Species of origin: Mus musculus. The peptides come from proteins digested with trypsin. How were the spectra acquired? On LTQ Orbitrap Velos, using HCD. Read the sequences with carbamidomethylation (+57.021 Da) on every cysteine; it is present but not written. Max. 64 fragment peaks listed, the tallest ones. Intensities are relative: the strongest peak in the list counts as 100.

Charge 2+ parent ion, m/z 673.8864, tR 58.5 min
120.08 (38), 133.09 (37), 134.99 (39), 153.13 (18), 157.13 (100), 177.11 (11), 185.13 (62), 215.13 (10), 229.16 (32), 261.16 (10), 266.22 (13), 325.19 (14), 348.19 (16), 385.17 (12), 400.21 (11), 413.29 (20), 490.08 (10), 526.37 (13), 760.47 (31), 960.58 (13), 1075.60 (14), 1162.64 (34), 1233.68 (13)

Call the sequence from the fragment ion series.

The precursor sits at m/z 673.8864 with charge 2+, so the neutral mass is 1345.758 Da.

Take water plus a proton (19.018) as the start and read the y series from the C-terminus:
y1 153.13: +134.11 = K(+6.02)
y2 266.22: +113.09 = L/I
y3 413.29: +147.07 = F
y4 526.37: +113.08 = L/I
y6 760.47: +234.10 = a gap that fits A + Y, or F + S, or H + P (order open)
y8 960.58: +200.11 = a gap that fits L/I + S, or T + V (order open)
y9 1075.60: +115.02 = D
y10 1162.64: +87.04 = S
y11 1233.68: +71.04 = A
Subtract the last y ion from the whole peptide (MH+): 113.09 = L/I

Result: LASD{200.11}{234.10}LFLK(+6.02), incomplete where a mass is shown. Each L may be isoleucine.

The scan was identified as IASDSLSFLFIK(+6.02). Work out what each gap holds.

- SL: calculated 200.116, observed 200.11
- SF: calculated 234.100, observed 234.10
Peptide mass: 1345.759 Da (calculated).

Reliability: secure
Peak identities:
| m/z | ion |
|---|---|
| 120.08 | immonium F |
| 153.13 | y1 |
| 157.13 | a2 |
| 185.13 | b2 |
| 261.16 | int FL |
| 266.22 | y2 |
| 348.19 | int LSF |
| 413.29 | y3 |
| 526.37 | y4 |
| 760.47 | y6 |
| 960.58 | y8 |
| 1075.60 | y9 |
| 1162.64 | y10 |
| 1233.68 | y11 |